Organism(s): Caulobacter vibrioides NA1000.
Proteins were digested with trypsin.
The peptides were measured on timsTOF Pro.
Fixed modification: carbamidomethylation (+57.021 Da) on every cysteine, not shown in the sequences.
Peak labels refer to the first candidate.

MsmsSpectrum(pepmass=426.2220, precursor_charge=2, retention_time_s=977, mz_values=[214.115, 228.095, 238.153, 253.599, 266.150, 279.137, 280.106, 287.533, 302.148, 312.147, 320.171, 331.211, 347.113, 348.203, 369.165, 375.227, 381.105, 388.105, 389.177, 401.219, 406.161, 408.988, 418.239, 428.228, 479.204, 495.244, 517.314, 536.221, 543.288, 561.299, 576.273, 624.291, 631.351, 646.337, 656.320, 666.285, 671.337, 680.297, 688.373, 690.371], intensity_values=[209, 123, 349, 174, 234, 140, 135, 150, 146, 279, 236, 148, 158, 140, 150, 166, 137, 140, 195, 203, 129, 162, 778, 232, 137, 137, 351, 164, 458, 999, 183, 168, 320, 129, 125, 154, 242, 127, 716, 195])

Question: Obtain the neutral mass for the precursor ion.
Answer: Subtract 1.00728 from the m/z and multiply the result by 2: 850.429 Da.

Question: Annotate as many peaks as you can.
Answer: 418.24 -> y4, 517.31 -> y5, 631.35 -> y6, 688.37 -> y7, 302.15 -> y3-NH3, 401.22 -> y4-NH3, 671.34 -> y7-NH3

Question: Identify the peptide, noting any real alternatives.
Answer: YGNVVGSR
Confidence in the match: 0.99